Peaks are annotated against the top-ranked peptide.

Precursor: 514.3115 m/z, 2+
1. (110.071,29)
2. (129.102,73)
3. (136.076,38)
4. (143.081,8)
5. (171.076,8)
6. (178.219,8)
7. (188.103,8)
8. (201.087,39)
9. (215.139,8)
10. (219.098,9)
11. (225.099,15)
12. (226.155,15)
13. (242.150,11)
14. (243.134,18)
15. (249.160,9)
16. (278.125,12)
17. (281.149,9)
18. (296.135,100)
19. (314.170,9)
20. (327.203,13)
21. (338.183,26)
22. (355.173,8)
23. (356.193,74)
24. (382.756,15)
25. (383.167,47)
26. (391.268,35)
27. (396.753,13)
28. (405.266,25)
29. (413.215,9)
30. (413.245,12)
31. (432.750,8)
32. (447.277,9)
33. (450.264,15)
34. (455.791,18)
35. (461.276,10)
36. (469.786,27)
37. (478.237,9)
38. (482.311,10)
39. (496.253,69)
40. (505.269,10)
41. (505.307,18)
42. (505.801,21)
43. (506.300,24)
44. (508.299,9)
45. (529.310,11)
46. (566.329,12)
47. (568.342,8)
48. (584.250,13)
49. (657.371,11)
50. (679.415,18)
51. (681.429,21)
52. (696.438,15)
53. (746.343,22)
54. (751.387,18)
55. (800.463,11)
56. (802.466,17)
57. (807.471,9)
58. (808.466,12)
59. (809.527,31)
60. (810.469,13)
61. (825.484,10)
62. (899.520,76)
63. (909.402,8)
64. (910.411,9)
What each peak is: 219.098 y2 +EA; 802.466 y7; 899.520 y8 +P; 450.264 y8^2; 226.155 b2 +KP; 327.203 b3 +T; 696.438 b6 +KIQ; 809.527 b7 +I; 405.266 b7^2; 469.786 b8^2 +E; 201.087 y2-18; 314.170 y3-18; 679.415 b6-17; 396.753 b7-17^2; 461.276 b8-17^2; 505.307 precursor-18^2; 505.801 precursor-17^2; 568.342 int(PTKIQ); 681.429 int(PTKIQI); 506.300 precursor-17^2 iso1
Top hit: KPTKIQIEA, probability 0.99
PTMs: none; Elemental formula: C46H82N12O14; Backbone bonds with an ion: 6 of 8; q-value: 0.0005; Protein match: Probable ATP-dependent RNA helicase DDX47 (DDX47, Q9H0S4); Observed mass: 1026.608 Da; Residues whose order the peaks leave open: K4-Q6

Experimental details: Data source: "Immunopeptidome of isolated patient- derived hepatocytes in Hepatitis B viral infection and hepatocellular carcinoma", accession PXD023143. The material is from Homo sapiens. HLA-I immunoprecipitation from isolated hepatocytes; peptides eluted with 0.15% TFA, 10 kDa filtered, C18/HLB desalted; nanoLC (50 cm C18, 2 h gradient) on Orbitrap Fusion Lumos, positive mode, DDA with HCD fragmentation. Sample conditions: extract: HLA-I bound peptides (immunoprecipitation). Proteolytic digestion was not part of the sample preparation. Recorded with HCD fragmentation (instrument: Orbitrap Fusion Lumos).